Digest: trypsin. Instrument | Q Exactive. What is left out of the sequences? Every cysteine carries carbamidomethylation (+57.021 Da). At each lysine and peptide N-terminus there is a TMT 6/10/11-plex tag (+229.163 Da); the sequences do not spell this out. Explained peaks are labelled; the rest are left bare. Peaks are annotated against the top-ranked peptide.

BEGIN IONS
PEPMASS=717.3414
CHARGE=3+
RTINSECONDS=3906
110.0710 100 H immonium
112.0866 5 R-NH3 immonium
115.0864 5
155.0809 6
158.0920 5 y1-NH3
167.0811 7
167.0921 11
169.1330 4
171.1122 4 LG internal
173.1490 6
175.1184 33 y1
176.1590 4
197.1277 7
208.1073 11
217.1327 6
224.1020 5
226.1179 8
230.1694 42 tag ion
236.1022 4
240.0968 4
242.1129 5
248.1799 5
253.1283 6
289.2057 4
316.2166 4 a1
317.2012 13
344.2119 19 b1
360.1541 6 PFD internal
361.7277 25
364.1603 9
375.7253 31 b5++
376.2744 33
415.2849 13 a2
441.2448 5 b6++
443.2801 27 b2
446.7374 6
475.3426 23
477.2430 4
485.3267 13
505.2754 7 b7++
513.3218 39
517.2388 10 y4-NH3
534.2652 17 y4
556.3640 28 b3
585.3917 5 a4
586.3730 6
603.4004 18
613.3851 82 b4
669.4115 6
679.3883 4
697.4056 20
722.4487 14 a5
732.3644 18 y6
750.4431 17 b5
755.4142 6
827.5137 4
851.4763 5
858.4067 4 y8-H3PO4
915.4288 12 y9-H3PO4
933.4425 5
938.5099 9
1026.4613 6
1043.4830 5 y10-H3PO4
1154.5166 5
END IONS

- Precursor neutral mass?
  From (m/z − 1.00728) × 3 we get 2149.002 Da.

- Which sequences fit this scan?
  NVLGHMQQGGS(ph)PTPFDR, high

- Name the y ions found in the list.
  y1, y4 and y6.

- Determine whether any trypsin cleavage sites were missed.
  None were missed.

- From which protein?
  ATP-dependent 6-phosphofructokinase, muscle type (PFKM, P08237), residues 657 to 673.

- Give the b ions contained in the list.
  b1, b2, b3, b4, b5, b6 and b7.